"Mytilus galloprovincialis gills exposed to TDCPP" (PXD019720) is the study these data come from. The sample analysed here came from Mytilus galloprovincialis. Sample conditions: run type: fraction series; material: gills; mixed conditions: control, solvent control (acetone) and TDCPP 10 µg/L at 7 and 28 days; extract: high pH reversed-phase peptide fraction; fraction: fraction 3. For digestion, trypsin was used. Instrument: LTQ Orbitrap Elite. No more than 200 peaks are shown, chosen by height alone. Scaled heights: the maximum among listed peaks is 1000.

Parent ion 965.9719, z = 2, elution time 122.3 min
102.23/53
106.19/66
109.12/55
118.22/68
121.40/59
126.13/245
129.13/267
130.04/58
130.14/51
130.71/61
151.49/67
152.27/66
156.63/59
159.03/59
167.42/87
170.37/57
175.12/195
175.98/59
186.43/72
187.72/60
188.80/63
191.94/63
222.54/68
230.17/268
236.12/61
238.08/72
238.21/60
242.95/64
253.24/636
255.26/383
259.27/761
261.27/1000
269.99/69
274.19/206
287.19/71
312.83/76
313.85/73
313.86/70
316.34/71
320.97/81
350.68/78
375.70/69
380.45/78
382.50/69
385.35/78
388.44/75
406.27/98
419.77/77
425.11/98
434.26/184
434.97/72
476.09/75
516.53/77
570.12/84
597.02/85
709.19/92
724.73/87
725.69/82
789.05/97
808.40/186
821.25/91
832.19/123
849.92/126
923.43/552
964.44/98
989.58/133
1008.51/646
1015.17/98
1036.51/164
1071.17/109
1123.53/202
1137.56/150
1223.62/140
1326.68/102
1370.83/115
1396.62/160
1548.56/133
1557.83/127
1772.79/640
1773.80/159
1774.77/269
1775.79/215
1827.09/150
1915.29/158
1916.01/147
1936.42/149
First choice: [TMT6plex]-GFTGTDDLTNNYEVR, 99%
PTMs: a TMT 6/10/11-plex tag on the N-terminus
Molecular formula: C80[13C]4H128N21[15N]O30
Calculated mass: 1929.9271 Da
Precursor mass error: +1.1 ppm
Intensity explained: 28%
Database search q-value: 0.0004
Precursor neutral mass: 1929.929 Da
Order taken from the database: G4-D6, N10-E13
Annotation:
175.12 → y1
274.19 → y2
1008.51 → y8
1123.53 → y9
1396.62 → y12
287.19 → b1
434.26 → b2
808.40 → b6
923.43 → b7
1036.51 → b8
1137.56 → b9
406.27 → a2
230.17 → whole tag
126.13 → reporter ion
129.13 → reporter ion
130.14 → reporter ion